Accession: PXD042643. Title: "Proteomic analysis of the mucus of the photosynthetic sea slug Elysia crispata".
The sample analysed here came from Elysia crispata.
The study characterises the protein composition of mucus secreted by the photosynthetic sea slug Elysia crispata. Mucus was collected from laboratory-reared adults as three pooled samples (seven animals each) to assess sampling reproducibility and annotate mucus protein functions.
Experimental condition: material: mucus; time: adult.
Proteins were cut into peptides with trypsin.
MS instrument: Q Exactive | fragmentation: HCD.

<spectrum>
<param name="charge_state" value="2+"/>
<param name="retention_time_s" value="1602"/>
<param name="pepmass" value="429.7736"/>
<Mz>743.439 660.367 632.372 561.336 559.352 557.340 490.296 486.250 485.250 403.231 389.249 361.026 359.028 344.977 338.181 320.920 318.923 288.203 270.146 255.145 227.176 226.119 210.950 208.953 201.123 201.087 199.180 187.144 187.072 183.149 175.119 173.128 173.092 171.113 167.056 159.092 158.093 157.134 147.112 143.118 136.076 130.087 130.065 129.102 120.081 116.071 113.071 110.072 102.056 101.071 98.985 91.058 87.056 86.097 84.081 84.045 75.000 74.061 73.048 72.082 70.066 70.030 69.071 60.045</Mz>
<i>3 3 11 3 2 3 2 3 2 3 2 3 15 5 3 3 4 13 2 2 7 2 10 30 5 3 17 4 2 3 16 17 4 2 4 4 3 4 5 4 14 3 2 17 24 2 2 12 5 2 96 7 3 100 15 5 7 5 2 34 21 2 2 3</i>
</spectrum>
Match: LLAATTLR
Reliability: 99%
Calculated monoisotopic mass: 857.5335 Da; Bond coverage: 6 of 7; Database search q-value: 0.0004; Taxon: Elysia crispata; Measured neutral mass: 857.533 Da
Fragment ions:
mz,ion
175.119,y1 +R
288.203,y2 +L
389.249,y3 +T
490.296,y4 +T
561.336,y5 +A
632.372,y6 +A
227.176,b2 +LL
158.093,y1-NH3
199.180,a2
74.061,immonium T
86.097,immonium L/I